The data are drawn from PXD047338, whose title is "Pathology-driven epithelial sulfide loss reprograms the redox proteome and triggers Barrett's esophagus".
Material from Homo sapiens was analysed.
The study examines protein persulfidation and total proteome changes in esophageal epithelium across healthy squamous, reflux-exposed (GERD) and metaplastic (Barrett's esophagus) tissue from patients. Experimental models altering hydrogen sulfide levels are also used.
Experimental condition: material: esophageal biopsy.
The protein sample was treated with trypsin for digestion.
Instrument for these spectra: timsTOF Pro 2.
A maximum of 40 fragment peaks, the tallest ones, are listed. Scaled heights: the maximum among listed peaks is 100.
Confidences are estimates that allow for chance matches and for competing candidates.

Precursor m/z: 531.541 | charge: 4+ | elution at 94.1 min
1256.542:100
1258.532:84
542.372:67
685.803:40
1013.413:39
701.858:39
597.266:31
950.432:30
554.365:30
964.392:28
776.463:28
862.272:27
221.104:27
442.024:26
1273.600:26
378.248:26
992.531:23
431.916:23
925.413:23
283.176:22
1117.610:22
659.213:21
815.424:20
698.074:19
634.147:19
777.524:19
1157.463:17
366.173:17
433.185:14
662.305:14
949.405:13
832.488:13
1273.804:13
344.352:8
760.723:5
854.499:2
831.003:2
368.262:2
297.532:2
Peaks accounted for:
542.37	y5
1013.41	b8
1256.54	b10 +KD
221.10	b2-CH4SO
283.18	internal PGK
Putative peptide: HM(+15.99)YVFGDFKDVLIPGKLK - 60%
Neutral mass: 2122.135 Da